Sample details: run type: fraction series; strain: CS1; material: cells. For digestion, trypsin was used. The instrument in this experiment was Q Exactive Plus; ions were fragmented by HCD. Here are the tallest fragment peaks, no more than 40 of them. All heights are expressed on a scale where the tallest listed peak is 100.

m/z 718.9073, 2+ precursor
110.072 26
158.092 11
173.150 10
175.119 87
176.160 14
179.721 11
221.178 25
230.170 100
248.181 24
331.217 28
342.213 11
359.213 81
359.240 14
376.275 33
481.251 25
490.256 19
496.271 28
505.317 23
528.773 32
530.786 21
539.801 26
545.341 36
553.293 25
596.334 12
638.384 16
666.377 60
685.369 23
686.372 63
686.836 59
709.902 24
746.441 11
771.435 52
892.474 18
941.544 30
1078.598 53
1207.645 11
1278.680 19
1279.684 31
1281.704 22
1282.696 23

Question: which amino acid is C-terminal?
It is arginine (R).

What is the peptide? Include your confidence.
* [TMT6plex]-EHGLPESVLAR - confident

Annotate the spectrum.
175.119 y1; 359.240 y3; 545.341 y5; 771.435 y7; 941.544 y9; 1078.598 y10; 359.213 b1; 496.271 b2; 553.293 b3; 666.377 b4; 892.474 b6; 490.256 b7²⁺; 596.334 b9²⁺; 158.092 y1-NH3; 342.213 y3-NH3; 481.251 b7-H2O²⁺; 530.786 b8-H2O²⁺; 331.217 a1; 638.384 a4; 709.902 p-H2O²⁺; 110.072 immonium H; 230.170 intact tag

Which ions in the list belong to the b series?
b1, b2, b3, b4, b6, b7 and b9.